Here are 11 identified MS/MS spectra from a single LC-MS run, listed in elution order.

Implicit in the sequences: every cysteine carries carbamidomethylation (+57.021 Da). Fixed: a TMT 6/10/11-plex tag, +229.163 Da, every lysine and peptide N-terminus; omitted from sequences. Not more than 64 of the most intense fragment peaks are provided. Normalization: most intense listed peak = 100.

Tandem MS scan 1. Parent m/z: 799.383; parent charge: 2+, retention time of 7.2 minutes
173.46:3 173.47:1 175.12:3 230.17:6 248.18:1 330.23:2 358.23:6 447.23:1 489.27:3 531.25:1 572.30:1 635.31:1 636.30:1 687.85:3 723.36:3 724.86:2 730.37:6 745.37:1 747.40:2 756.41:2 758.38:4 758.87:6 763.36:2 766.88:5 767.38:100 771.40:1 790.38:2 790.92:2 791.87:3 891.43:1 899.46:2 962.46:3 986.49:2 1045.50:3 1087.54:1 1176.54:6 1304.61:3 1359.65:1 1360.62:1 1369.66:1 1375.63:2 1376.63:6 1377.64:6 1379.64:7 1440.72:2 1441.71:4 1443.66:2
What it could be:
1. QMM(+15.99)AQQSTGSGAR - fairly high
Bond coverage: 8 of 12; From protein: Uncharacterized protein (CTHT_0052210, G0SDL5); Measured neutral mass: 1596.751 Da
Assignments:
767.38  precursor-CH4SO^2
1176.54  y12-CH4SO
230.17  tag ion
358.23  b1
1045.50  y11-CH4SO
962.46  y10
175.12  y1
489.27  b2
330.23  a1
986.49  b7-CH4SO
763.36  y8
899.46  b6-CH4SO
790.38  precursor-H2O^2
447.23  y5
891.43  y9
572.30  b3-CH4SO
635.31  y7
1359.65  b12-CH4SO
771.40  b5-CH4SO
531.25  y6-NH3
636.30  b3
1087.54  b8-CH4SO

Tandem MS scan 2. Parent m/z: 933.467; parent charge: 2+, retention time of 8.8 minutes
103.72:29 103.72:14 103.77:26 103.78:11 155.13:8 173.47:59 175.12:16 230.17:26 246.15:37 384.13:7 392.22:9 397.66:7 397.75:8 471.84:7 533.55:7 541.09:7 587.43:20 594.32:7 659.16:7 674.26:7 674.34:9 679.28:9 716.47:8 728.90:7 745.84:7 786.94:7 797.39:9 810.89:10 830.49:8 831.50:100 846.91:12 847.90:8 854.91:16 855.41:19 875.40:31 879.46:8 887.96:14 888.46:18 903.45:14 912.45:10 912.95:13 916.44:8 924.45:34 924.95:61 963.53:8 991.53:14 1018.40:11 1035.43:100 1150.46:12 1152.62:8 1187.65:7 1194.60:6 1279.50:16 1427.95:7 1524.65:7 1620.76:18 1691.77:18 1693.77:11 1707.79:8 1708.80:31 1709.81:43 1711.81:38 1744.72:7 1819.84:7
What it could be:
1. KEDCPVCGSEAR - high
Bond coverage: 8 of 11; From protein: NEDD8-activating enzyme E1 catalytic subunit (CTHT_0057060, G0SCF8); Measured neutral mass: 1864.919 Da
Assignments:
1035.43  y9
831.50  b3
924.95  precursor-NH3^2
246.15  y2
924.45  precursor-H2O^2
875.40  y8
230.17  tag ion
587.43  b1
1620.76  b10
1279.50  y11
175.12  y1
991.53  b4
1150.46  y10
1018.40  y9-NH3
810.89  b10^2
679.28  y6
674.34  b7^2
963.53  a4
716.47  b2
594.32  b6^2
1187.65  b6

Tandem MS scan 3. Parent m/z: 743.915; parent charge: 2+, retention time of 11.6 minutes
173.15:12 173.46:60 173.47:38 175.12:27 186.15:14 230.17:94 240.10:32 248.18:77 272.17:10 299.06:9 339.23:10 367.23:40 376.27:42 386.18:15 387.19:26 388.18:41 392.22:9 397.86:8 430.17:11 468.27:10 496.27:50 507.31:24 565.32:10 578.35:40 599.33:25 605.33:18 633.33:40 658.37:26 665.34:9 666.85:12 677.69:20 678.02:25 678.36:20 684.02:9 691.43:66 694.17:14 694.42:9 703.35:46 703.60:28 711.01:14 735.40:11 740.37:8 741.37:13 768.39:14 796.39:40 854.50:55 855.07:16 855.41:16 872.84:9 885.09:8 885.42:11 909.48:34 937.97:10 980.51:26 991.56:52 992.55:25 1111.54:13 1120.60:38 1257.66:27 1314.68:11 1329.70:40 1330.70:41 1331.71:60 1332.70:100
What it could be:
1. HEHYLAMK - high
Bond coverage: 7 of 7; From protein: Sterol 24-C-methyltransferase (CTHT_0006340, G0RYD9); Measured neutral mass: 1485.815 Da
Assignments:
230.17  tag ion
691.43  y4
854.50  y5
991.56  y6
496.27  b2
376.27  y1
796.39  b4
367.23  b1
633.33  b3
578.35  y3
1120.60  y7
909.48  b5
980.51  b6
507.31  y2
605.33  a3
1111.54  b7
430.17  internal EHY
735.40  precursor-NH3^2
339.23  a1
468.27  a2

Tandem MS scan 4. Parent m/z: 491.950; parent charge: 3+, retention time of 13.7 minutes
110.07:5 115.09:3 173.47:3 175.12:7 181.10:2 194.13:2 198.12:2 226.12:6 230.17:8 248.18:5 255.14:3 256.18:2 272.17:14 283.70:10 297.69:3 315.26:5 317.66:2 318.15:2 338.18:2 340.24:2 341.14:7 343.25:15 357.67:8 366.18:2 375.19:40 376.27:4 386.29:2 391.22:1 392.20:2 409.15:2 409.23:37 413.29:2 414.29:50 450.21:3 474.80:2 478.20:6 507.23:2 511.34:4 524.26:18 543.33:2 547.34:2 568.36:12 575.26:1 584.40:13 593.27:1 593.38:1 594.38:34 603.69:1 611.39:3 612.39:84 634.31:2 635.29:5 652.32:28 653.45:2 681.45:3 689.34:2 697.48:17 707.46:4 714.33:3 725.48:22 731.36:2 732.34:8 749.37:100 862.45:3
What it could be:
1. IAPTLPQDHPR - high
Bond coverage: 10 of 10; From protein: Branched-chain amino acid aminotransferase-like protein (CTHT_0055720, G0SC31); Measured neutral mass: 1472.828 Da
Assignments:
749.37  y6
612.39  b4
414.29  b2
375.19  y6^2
409.23  y3
594.38  b4-H2O
652.32  y5
725.48  b5
524.26  y4
697.48  a5
343.25  b1
272.17  y2
584.40  a4
732.34  y6-NH3
230.17  tag ion
341.14  internal PQD
175.12  y1
478.20  internal PQDH
226.12  internal PQ
635.29  y5-NH3
110.07  immonium H
315.26  a1
707.46  b5-H2O
511.34  b3
862.45  y7
255.14  y2-NH3
198.12  internal PQ-CO
731.36  y6-H2O
318.15  y5-NH3^2
392.20  y3-NH3
634.31  y5-H2O
366.18  y6-H2O^2
386.29  a2
317.66  y5-H2O^2
507.23  y4-NH3
575.26  internal PQDHP
391.22  y3-H2O

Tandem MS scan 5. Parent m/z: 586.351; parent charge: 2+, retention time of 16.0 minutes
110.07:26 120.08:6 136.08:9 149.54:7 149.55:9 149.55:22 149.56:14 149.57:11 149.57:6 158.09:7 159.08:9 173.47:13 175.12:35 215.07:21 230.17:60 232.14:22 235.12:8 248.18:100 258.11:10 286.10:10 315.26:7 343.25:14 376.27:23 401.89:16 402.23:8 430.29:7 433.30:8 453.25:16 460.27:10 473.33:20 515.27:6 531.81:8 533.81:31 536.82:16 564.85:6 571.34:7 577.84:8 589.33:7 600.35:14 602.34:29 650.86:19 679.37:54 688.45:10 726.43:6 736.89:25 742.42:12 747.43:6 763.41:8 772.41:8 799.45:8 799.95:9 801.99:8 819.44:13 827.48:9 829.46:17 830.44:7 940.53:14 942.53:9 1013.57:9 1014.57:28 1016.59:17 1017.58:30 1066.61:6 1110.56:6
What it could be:
1. LSPAQTLGR - fairly high
Bond coverage: 6 of 8; From protein: CTLH domain-containing protein (CTHT_0061820, G0SFF1); Measured neutral mass: 1170.687 Da
Assignments:
230.17  tag ion
175.12  y1
232.14  y2
829.46  y8
343.25  b1
742.42  y7
827.48  b6
577.84  precursor-NH3^2
315.26  a1
158.09  y1-NH3
430.29  b2
726.43  b5

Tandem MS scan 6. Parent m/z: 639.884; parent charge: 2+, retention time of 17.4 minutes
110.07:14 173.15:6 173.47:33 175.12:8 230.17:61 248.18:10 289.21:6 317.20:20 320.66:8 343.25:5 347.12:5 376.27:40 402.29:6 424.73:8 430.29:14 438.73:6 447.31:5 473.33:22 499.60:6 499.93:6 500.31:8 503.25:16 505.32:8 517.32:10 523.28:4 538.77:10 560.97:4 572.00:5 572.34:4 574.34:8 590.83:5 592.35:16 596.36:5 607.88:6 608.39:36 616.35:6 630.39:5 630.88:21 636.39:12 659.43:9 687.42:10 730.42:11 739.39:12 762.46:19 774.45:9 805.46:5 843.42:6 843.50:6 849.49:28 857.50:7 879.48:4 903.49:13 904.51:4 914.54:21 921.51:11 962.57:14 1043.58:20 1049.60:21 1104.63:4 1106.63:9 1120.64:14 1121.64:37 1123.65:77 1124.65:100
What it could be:
1. SLSGLSEK - high
Bond coverage: 7 of 7; From protein: WSC domain-containing protein (CTHT_0053120, G0SDV4); Measured neutral mass: 1277.753 Da
Assignments:
230.17  tag ion
376.27  y1
849.49  y6
630.88  precursor-H2O^2
317.20  b1
762.46  y5
592.35  y3
962.57  y7
430.29  b2
903.49  b7
517.32  b3
687.42  b5
659.43  a5
774.45  b6
505.32  y2
574.34  b4
402.29  a2
289.21  a1
Apparently also in the isolation window: GTHDVHEAIVNLTQR, charge 3, m/z 640.35; its peaks: y1 175.12, y6 730.42, b5 739.39, y7 843.50, y8 914.54, y9 1043.58

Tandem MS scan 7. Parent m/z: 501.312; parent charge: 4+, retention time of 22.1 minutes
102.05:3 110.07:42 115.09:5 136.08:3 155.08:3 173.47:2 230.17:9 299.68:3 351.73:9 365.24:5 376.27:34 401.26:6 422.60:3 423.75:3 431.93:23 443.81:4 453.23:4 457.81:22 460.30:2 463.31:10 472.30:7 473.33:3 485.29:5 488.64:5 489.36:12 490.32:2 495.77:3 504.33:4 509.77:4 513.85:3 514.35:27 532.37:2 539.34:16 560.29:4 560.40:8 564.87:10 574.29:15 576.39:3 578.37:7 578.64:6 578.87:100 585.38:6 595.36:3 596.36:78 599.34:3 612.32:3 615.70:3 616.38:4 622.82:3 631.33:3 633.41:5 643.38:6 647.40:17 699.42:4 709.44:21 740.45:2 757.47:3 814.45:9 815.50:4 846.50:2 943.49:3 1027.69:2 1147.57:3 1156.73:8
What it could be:
1. KDVLIEHLGYK - high
Bond coverage: 9 of 10; From protein: Glutamate pyruvate transaminase (CTHT_0044020, G0S8Z8); Measured neutral mass: 2001.219 Da
Assignments:
578.87  b6^2
596.36  y3
110.07  immonium H
376.27  y1
514.35  b5^2
431.93  b7^3
457.81  b4^2
709.44  y4
647.40  b7^2
539.34  y2
230.17  tag ion
351.73  b2^2
1156.73  b6
401.26  b3^2
488.64  b9^3
102.05  immonium E
423.75  y5^2
136.08  immonium Y
1027.69  b5
846.50  y5

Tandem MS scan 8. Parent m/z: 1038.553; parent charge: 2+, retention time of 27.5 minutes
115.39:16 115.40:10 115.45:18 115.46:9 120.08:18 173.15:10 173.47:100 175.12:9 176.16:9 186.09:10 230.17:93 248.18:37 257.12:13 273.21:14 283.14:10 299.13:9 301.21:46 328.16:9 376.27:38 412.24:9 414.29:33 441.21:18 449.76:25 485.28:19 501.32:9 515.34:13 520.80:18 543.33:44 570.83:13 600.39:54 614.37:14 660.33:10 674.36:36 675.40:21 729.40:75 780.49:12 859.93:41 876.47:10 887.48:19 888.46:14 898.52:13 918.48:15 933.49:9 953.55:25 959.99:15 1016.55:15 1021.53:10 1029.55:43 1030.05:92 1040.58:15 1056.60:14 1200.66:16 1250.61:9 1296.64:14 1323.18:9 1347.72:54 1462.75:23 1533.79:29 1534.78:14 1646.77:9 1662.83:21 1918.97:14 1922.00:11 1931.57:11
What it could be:
1. AIEADFGSFETFRK - fairly high
Bond coverage: 10 of 13; From protein: Superoxide dismutase (CTHT_0019550, G0S339); Measured neutral mass: 2075.091 Da
Assignments:
230.17  tag ion
1030.05  precursor-NH3^2
729.40  b5
1347.72  y9
301.21  b1
543.33  b3
1029.55  precursor-H2O^2
376.27  y1
674.36  y9^2
414.29  b2
1533.79  y11
1462.75  y10
1662.83  y12
120.08  immonium F
1200.66  y8
1056.60  y6
614.37  b4
1296.64  b10
273.21  a1
888.46  y13^2
515.34  a3
780.49  y4
876.47  b6
933.49  b7

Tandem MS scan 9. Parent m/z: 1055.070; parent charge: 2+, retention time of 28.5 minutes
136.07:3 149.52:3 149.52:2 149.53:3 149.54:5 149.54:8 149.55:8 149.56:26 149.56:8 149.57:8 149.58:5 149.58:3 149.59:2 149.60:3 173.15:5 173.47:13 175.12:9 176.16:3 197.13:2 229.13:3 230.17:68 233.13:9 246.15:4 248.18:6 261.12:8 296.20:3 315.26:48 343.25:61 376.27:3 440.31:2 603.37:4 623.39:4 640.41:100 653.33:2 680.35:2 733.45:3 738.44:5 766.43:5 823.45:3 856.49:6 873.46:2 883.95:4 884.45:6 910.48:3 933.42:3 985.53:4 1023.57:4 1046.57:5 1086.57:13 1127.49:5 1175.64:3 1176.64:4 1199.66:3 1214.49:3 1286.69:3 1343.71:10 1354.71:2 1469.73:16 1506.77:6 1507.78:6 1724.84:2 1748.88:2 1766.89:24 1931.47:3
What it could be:
1. IPYYGSLTETDPVVVAR - high
Bond coverage: 13 of 16; From protein: Signal recognition particle 54 kDa protein (CTHT_0050420, G0SD15); Measured neutral mass: 2108.125 Da
Assignments:
640.41  y6
230.17  tag ion
343.25  b1
315.26  a1
1766.89  y16
1469.73  b11
1086.57  y10
1343.71  y13
175.12  y1
233.13  internal PY-CO
261.12  internal PY
1507.78  y14 M+1
884.45  y16^2 M+1
1506.77  y14
856.49  y8
738.44  a4
766.43  b4
1046.57  precursor-NH3^2
985.53  y9
883.95  y16^2
1023.57  b7
603.37  b3
623.39  y6-NH3
246.15  y2
296.20  internal PVV
229.13  y2-NH3
910.48  b6
1286.69  y12
1199.66  y11
823.45  b5
136.07  immonium Y
440.31  b2
1354.71  b10
1748.88  y16-H2O
197.13  internal PV

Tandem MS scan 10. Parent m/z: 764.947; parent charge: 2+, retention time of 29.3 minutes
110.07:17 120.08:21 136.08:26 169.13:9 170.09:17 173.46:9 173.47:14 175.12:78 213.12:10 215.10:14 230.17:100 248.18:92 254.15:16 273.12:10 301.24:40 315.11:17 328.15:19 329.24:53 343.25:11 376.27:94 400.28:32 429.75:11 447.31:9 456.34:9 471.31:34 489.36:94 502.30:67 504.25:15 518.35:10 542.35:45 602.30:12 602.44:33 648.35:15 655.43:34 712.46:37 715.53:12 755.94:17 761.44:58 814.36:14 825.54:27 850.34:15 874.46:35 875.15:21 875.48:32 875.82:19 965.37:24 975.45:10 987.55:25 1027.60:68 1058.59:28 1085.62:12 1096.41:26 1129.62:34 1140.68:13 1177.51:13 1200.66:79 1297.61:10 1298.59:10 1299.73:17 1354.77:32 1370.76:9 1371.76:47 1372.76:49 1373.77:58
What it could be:
1. VAAALGISDIVDR - high
Bond coverage: 10 of 12; From protein: Ribosomal protein L19 (CTHT_0047080, G0S9T3); Measured neutral mass: 1527.879 Da
Assignments:
230.17  tag ion
1200.66  y12
175.12  y1
1027.60  b9
502.30  y4
329.24  b1
542.35  b4
301.24  a1
712.46  b6
874.46  y8
471.31  b3
655.43  b5
1129.62  y11
1354.77  b12
400.28  b2
1058.59  y10
825.54  b7
987.55  y9
755.94  precursor-H2O^2
215.10  internal VD
1140.68  b10
273.12  y2-NH3

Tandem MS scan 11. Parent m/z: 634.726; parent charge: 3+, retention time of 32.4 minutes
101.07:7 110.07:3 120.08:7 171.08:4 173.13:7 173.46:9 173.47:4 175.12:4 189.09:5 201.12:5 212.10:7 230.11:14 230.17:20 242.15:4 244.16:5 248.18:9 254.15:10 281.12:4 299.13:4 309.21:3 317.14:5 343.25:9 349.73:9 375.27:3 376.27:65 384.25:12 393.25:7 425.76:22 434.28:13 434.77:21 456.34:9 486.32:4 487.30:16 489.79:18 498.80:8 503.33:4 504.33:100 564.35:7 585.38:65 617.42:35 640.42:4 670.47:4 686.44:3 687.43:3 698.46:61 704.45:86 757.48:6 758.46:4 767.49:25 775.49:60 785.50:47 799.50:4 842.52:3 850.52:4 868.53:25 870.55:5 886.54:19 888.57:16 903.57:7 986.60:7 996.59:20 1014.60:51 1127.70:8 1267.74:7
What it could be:
1. IIEISTQLASLQK - high
Bond coverage: 12 of 12; From protein: Protein arginine methyltransferase NDUFAF7 (CTHT_0060880, G0SF57); Measured neutral mass: 1901.156 Da
Assignments:
504.33  y2
704.45  y4
376.27  y1
585.38  b3
698.46  b4
775.49  y5
1014.60  b7
785.50  b5
617.42  y3
868.53  b6-H2O
767.49  b5-H2O
230.17  tag ion
996.59  b7-H2O
886.54  b6
487.30  y2-NH3
888.57  y6
230.11  internal TQ
456.34  b2
343.25  b1
101.07  immonium Q
1267.74  b10-H2O
173.13  internal IS-CO
986.60  a7
212.10  internal TQ-H2O
757.48  y5-H2O
317.14  internal STQ
244.16  y2-NH3^2
201.12  internal IS
189.09  internal ST
758.46  y5-NH3
171.08  internal ST-H2O
670.47  a4
486.32  y2-H2O
299.13  internal STQ-H2O
242.15  internal QL
309.21  y3^2
686.44  y4-H2O

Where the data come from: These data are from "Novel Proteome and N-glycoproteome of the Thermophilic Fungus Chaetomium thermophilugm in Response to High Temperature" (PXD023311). The sample was taken from Thermochaetoides thermophila. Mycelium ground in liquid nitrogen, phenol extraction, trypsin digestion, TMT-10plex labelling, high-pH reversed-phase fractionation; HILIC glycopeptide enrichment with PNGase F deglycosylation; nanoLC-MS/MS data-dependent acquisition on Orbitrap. Recorded for this sample: strain: CGMCC 3.17990; material: mycelium; medium: CCM medium; time: 3 days growth; temperature: 30, 50 and 55 °C mixed in one TMT set; fraction: 7. Protease used: trypsin. The mass spectrometer used was Q Exactive Plus, with HCD as the fragmentation method.